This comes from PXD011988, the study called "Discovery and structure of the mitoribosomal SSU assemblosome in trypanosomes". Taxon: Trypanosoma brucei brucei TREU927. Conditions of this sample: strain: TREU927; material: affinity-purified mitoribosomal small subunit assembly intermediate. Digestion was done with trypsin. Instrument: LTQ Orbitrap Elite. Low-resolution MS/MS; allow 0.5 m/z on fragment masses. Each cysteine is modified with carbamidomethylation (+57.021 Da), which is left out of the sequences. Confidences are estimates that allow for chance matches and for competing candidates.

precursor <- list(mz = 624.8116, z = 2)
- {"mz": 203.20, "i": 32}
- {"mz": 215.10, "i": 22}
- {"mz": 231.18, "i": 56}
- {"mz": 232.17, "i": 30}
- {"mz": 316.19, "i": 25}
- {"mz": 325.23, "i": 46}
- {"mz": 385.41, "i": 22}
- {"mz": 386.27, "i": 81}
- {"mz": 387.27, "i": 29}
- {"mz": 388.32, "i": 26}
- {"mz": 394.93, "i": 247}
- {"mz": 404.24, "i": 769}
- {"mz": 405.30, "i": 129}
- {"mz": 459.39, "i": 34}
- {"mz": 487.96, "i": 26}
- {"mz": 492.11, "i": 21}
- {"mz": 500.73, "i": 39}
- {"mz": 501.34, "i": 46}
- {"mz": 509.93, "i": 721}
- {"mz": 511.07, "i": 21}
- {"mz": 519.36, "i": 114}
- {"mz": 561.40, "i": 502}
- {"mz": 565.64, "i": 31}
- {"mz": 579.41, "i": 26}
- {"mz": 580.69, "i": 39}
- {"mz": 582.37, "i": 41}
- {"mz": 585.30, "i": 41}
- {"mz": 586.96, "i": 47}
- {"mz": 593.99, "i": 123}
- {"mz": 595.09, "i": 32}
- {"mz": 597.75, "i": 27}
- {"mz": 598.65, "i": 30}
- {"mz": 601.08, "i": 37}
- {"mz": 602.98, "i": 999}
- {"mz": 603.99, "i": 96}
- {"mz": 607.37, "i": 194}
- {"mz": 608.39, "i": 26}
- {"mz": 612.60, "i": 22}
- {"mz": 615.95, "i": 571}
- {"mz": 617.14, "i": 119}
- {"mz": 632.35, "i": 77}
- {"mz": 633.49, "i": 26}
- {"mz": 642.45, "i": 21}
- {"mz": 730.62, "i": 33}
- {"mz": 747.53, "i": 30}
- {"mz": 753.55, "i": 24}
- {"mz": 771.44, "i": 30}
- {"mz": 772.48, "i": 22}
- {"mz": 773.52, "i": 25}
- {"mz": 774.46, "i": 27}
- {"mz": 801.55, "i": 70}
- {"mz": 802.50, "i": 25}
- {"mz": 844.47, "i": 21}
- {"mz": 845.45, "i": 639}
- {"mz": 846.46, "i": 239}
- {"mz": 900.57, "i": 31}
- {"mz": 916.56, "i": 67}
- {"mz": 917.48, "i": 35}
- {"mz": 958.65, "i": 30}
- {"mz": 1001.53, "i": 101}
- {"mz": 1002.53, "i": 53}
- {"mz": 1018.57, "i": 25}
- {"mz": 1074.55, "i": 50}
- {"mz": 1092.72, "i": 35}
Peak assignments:
232.17: y2 +GR
404.24: y4 +AT
519.36: y5 +D
632.35: y6 +L
394.93: y7++ +R
1018.57: y9 +TE
509.93: y9++
231.18: b2 +TE
845.45: b7
916.56: b8 +A
1074.55: b10 +TG
316.19: y3-NH3
386.27: y4-H2O
771.44: y7-NH3
900.57: y8-NH3
1001.53: y9-NH3
203.20: a2
615.95: precursor-H2O++
405.30: y4 iso1
633.49: y6 iso1
846.46: b7 iso1
1002.53: y9-NH3 iso1
Proposed sequence: TETERLDATGR
ID confidence: near certain, 99%
PTMs: none
Molecular formula: C49H85N17O21
Monoisotopic mass: 1247.6106 Da
Precursor error: -1.6 ppm
Bonds covered: 8 of 10
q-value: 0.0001
Protein match: Uncharacterized protein (Tb04.2L9.1360, Q581Q0)
Position in protein: 55-65
Species: Trypanosoma brucei
Precursor neutral mass: 1247.609 Da
Order taken from the database: T1-E2, T3-E4